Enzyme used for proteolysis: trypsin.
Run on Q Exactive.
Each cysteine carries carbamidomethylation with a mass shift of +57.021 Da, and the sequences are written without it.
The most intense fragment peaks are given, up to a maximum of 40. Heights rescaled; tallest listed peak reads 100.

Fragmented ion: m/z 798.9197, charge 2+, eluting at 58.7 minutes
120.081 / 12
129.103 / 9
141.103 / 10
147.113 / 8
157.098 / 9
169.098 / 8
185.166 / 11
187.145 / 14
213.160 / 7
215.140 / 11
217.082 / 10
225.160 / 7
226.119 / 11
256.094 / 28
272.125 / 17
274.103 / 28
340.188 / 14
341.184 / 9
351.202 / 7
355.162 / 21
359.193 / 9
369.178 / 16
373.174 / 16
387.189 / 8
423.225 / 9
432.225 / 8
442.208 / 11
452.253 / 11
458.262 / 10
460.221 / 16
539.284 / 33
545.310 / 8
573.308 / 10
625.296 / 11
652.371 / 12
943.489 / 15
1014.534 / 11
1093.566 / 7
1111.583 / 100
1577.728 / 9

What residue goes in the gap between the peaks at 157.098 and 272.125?
The gap equals 115.027 and corresponds to aspartate (D), which has a residue mass of 115.027.

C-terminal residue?
K, lysine.

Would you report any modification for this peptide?
No modifications to list.

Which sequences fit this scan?
VGDTLPAGSFISTGFK
Estimated probability: 99%
Runners-up: none found

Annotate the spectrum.
- 120.081: immonium F
- 129.103: a2
- 141.103: int PA-CO
- 147.113: y1
- 157.098: b2
- 169.098: int PA
- 187.145: int TL-CO
- 215.140: int TL
- 217.082: int DT
- 226.119: int PAG
- 256.094: int GDT-H2O
- 272.125: b3
- 274.103: int GDT
- 351.202: y3
- 355.162: b4-H2O
- 359.193: int ISTG
- 373.174: b4
- 387.189: int GDTL
- 452.253: y4
- 460.221: int PAGSF
- 539.284: y5
- 573.308: int PAGSFI
- 652.371: y6
- 943.489: y9
- 1014.534: y10
- 1093.566: y11-H2O
- 1111.583: y11

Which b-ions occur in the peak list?
b2, b3 and b4.

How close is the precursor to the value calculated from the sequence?
The m/z calculates to 798.9170, so the error is +3.3 ppm.